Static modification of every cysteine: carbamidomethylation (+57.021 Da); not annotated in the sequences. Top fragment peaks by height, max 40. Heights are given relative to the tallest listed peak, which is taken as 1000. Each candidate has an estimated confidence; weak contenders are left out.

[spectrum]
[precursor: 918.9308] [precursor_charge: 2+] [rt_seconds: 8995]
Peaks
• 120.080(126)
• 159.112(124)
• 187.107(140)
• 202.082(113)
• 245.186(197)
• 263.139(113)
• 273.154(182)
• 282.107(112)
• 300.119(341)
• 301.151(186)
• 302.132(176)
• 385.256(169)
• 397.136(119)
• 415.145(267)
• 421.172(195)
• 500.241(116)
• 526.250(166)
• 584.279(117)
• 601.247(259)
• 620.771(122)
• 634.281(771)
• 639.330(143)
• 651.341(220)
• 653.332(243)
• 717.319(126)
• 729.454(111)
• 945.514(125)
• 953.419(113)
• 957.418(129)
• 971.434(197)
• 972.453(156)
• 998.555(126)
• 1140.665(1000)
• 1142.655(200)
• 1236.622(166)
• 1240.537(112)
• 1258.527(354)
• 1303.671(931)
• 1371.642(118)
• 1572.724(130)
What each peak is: 1236.622 y13, 187.107 b2 +SV, 302.132 b3 +D, 601.247 b6 +PSD, 971.434 b10, 1258.527 b13 +ESA, 1371.642 b14 +L, 1572.724 b17 +SGG, 953.419 b10-H2O, 1240.537 b13-H2O, 159.112 a2, 202.082 int. SGG, 282.107 int. DPS-H2O, 300.119 int. DPS, 301.151 int. SGGV, 415.145 int. DPSD, 120.080 F immonium
Best match: SVDPSDPSSVESALSGGVF
Reliability: probable, 90%
Alternative assignments: none in contention
Formula: C78H121N19O32; Calculated monoisotopic mass: 1835.8425 Da; Share of listed intensity explained: 34%; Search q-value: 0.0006; Neutral mass: 1835.847 Da; Cleavage: one end was not made by the enzyme; Order not shown by the fragments: S1-V2, P4-D6, P7-V10, E11-A13, S15-G17, V18-F19

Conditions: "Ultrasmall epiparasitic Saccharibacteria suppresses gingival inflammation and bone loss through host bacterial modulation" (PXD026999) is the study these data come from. Sample organism: Schaalia odontolytica. Sample conditions: material: cell wall; medium: brain heart infusion (BHI) broth; time: 24 h growth; extract: mutanolysin-released cell wall proteins. Peptides were produced with trypsin as the protease. The instrument was Orbitrap Fusion.